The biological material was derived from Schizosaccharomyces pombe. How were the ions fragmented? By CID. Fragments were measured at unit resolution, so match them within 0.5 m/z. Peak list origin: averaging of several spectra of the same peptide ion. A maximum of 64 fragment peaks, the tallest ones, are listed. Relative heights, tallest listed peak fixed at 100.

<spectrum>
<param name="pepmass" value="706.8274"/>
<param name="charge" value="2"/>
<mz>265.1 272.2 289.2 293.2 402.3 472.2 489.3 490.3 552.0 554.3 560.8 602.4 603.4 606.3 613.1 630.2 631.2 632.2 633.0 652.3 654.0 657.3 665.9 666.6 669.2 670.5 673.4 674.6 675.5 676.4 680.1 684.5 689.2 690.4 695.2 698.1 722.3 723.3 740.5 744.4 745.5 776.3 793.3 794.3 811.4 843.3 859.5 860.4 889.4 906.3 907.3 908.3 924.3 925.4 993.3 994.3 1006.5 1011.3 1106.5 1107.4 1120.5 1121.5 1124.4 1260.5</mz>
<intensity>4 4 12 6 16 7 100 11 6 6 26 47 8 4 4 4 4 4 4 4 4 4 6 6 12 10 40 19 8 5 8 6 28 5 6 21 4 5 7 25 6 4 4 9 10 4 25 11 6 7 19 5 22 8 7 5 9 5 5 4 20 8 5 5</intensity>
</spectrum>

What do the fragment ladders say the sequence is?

Taking the precursor at m/z 706.8274 with its charge of 2+, we get a neutral mass of 1411.640 Da.

y series, C-terminal end first, starting from the mass of water plus a proton (19.018):
y2 289.2: +270.2 = tentatively N + R, order unknown
y3 402.3: +113.1 = L/I
y4 489.3: +87.0 = S
y5 602.4: +113.1 = L/I
y6 673.4: +71.0 = A
y7 744.4: +71.0 = A
y8 859.5: +115.1 = D
y9 1006.5: +147.0 = maybe F, or M(+15.99)
y10 1120.5: +114.0 = N
Spacing between the final y ion and MH+: 292.1 = tentatively E + Y, order unknown

The b series is read from the N-terminus and starts from a proton (1.007):
b2 293.2: +292.2 = tentatively E + Y, order unknown
b4 554.3: +261.1 = tentatively F + N, or M(+15.99) + N, order unknown
b5 669.2: +114.9 = D
b7 811.4: +142.2 = maybe A + A
b8 924.3: +112.9 = L/I
b9 1011.3: +87.0 = S
b10 1124.4: +113.1 = L/I
Delta mass, final b ion to full peptide (MH+ minus water): 270.2 = tentatively N + R, order unknown

So far the sequence reads {292.2}N{147.0}DAALSL{270.2}, with masses in place of the unread parts. L = Leu or Ile.

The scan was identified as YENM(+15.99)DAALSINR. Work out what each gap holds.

292.2 = YE (calculated 292.106)
147.0 = M(+15.99) (calculated 147.035)
270.2 = NR (calculated 270.144)
Its calculated mass is 1411.640 Da, and the precursor gives 1411.640.

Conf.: 99%
Fragment assignments: 265.1 -> a2 | 272.2 -> y2-NH3 | 289.2 -> y2 | 293.2 -> b2 | 402.3 -> y3 | 472.2 -> y4-NH3 | 489.3 -> y4 | 490.3 -> y4 13C | 554.3 -> b4 | 560.8 -> y10^2+ | 602.4 -> y5 | 603.4 -> y5 13C | 652.3 -> b5-NH3 | 669.2 -> b5 | 673.4 -> y6 | 674.6 -> y6 13C | 698.1 -> prec-H2O^2+ | 722.3 -> b6-H2O | 723.3 -> b6-NH3 | 744.4 -> y7 | 745.5 -> y7 13C | 793.3 -> b7-H2O | 794.3 -> b7-NH3 | 811.4 -> b7 | 859.5 -> y8 | 860.4 -> y8 13C | 906.3 -> b8-H2O | 907.3 -> b8-NH3 | 908.3 -> b8-NH3 13C | 924.3 -> b8 | 925.4 -> b8 13C | 1006.5 -> y9 | 1011.3 -> b9 | 1106.5 -> b10-H2O | 1120.5 -> y10 | 1121.5 -> y10 13C | 1124.4 -> b10